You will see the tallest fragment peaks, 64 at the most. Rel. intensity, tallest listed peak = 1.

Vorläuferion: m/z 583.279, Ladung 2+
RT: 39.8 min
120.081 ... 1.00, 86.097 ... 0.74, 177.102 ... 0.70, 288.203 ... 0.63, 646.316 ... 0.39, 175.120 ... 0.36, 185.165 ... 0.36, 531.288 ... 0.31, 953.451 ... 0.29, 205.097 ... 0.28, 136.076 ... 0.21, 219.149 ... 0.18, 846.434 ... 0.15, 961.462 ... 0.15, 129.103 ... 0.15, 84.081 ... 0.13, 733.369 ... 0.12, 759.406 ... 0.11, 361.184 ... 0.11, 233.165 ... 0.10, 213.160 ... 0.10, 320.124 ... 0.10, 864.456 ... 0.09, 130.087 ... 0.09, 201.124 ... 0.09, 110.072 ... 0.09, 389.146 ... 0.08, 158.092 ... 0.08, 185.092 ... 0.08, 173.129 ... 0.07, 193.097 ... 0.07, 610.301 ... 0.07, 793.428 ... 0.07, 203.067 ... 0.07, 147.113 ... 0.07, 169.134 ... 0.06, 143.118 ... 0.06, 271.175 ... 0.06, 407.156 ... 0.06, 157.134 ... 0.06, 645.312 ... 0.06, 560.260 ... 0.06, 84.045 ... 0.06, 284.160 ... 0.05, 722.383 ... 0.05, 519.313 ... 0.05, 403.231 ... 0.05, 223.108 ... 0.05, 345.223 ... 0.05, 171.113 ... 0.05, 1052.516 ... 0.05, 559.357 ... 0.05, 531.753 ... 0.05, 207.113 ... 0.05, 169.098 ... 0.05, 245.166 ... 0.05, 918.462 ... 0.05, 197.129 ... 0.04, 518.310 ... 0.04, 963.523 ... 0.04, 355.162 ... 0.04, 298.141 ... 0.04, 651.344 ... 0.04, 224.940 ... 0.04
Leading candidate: GFDSIDGADLR
Match confidence: near certain
Mods: none
Formula: C49H76N14O19
Intensity explained: 60%
Observed mass: 1164.543 Da
Order taken from the database: G1-F2, G7-A8
Fragment matches:
120.081 ... 1.00 <immonium F>, 86.097 ... 0.74 <immonium L/I>, 177.102 ... 0.70 <a2>, 288.203 ... 0.63 <y2>, 646.316 ... 0.39 <y6>, 175.120 ... 0.36 <y1>, 185.165 ... 0.36 <?>, 531.288 ... 0.31 <y5>, 953.451 ... 0.29 <?>, 205.097 ... 0.28 <b2>, 136.076 ... 0.21 <?>, 219.149 ... 0.18 <?>, 846.434 ... 0.15 <y8>, 961.462 ... 0.15 <y9>, 129.103 ... 0.15 <?>, 84.081 ... 0.13 <?>, 733.369 ... 0.12 <?>, 759.406 ... 0.11 <y7>, 361.184 ... 0.11 <?>, 233.165 ... 0.10 <?>, 213.160 ... 0.10 <?>, 320.124 ... 0.10 <b3>, 864.456 ... 0.09 <?>, 130.087 ... 0.09 <?>, 201.124 ... 0.09 <int SI>, 110.072 ... 0.09 <?>, 389.146 ... 0.08 <b4-H2O>, 158.092 ... 0.08 <y1-NH3>, 185.092 ... 0.08 <?>, 173.129 ... 0.07 <int SI-CO>, 193.097 ... 0.07 <?>, 610.301 ... 0.07 <?>, 793.428 ... 0.07 <?>, 203.067 ... 0.07 <int DS>, 147.113 ... 0.07 <?>, 169.134 ... 0.06 <?>, 143.118 ... 0.06 <?>, 271.175 ... 0.06 <y2-NH3>, 407.156 ... 0.06 <b4>, 157.134 ... 0.06 <?>, 645.312 ... 0.06 <?>, 560.260 ... 0.06 <?>, 84.045 ... 0.06 <?>, 284.160 ... 0.05 <?>, 722.383 ... 0.05 <?>, 519.313 ... 0.05 <?>, 403.231 ... 0.05 <y3>, 223.108 ... 0.05 <?>, 345.223 ... 0.05 <?>, 171.113 ... 0.05 <?>, 1052.516 ... 0.05 <?>, 559.357 ... 0.05 <?>, 531.753 ... 0.05 <?>, 207.113 ... 0.05 <?>, 169.098 ... 0.05 <?>, 245.166 ... 0.05 <?>, 918.462 ... 0.05 <?>, 197.129 ... 0.04 <?>, 518.310 ... 0.04 <?>, 963.523 ... 0.04 <?>, 355.162 ... 0.04 <?>, 298.141 ... 0.04 <?>, 651.344 ... 0.04 <?>, 224.940 ... 0.04 <?>

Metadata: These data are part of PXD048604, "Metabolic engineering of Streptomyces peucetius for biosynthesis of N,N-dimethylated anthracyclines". The specimen is from Streptomyces peucetius subsp. caesius. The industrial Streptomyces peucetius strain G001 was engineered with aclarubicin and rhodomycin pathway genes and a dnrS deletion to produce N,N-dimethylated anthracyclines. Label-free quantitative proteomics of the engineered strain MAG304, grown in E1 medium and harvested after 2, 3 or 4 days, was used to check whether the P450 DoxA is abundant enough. Protein digestion was performed with trypsin. For these measurements the instrument was Q Exactive HF and fragmentation was done by HCD.